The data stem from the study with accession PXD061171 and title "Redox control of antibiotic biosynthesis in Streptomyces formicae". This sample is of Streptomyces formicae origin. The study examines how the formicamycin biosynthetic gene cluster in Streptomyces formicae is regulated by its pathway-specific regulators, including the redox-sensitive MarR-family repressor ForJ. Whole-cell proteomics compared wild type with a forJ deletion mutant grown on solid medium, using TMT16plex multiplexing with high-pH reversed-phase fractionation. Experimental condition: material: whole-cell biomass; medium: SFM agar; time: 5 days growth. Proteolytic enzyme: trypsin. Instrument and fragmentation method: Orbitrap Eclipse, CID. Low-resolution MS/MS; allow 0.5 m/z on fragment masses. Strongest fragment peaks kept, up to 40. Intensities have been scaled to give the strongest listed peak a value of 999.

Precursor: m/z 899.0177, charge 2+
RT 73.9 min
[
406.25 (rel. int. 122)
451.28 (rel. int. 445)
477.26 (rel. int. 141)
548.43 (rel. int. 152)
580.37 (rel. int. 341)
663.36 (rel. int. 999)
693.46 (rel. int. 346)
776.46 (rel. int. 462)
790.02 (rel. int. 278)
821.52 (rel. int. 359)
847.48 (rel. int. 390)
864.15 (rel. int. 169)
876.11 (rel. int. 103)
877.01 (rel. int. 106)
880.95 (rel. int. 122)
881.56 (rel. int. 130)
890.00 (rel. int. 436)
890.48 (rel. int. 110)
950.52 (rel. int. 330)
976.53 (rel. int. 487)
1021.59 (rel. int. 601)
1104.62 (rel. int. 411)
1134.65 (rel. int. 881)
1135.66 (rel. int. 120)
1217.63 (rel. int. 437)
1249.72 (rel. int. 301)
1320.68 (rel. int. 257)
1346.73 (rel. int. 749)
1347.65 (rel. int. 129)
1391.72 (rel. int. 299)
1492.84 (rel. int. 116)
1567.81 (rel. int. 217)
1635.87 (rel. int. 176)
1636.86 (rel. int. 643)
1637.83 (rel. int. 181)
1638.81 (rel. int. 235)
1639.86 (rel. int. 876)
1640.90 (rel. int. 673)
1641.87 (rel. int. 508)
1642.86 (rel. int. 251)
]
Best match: (tmtpro)-TAADIAEQLEK(tmtpro)
Certainty: 0.99
Modifications: a TMTpro tag on the N-terminus and a TMTpro tag on K11 | Chemical formula: C66[13C]14H135N15[15N]4O26 | Monoisotopic mass: 1796.0177 Da | Bonds covered: 10 of 10 | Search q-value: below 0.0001 | Species: Streptomyces formicae
Identified fragments: 406.25 = b1; 451.28 = y1; 477.26 = b2; 548.43 = b3; 580.37 = y2; 663.36 = b4; 693.46 = y3; 776.46 = b5; 821.52 = y4; 847.48 = b6; 890.00 = precursor-H2O 2+; 950.52 = y5; 976.53 = b7; 1021.59 = y6; 1104.62 = b8; 1134.65 = y7; 1135.66 = y7 13C; 1217.63 = b9; 1249.72 = y8; 1320.68 = y9; 1346.73 = b10; 1347.65 = b10 13C; 1391.72 = y10